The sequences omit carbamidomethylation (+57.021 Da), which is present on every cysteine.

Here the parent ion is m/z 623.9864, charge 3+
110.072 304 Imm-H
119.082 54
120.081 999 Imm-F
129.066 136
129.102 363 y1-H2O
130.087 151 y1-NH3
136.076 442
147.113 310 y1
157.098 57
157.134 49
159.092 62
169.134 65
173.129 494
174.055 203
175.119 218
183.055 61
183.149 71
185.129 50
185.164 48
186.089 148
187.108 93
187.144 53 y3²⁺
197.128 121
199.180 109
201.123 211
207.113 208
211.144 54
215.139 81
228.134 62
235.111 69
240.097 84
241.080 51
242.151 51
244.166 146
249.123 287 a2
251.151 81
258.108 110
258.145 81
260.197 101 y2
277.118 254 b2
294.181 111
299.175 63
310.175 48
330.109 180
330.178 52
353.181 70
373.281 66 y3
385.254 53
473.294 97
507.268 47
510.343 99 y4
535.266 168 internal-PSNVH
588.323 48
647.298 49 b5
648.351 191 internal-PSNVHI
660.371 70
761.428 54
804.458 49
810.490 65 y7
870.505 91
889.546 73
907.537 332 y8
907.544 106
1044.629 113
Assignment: FEEQLANMPSNVHILK
Conf.: 0.99
Molecular formula: C83H132N22O25S
Monoisotopic mass: 1868.9455 Da
Explained intensity: 43%
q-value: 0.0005
Neutral mass: 1868.937 Da
Order not shown by the fragments: F1-E2, E3-L5, A6-M8, S10-V12

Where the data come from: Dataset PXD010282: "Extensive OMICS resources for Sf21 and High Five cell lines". The study covers Spodoptera frugiperda and Trichoplusia ni. Conditions of this sample: strain: Sf21; material: cells; extract: tryptic peptides, high pH reversed-phase prefractionated; method: MaxQuant Andromeda peak list, HCD FTMS. Digestion protease: trypsin. Fragment peaks have been charge-reduced to 1+ wherever their charge could be determined.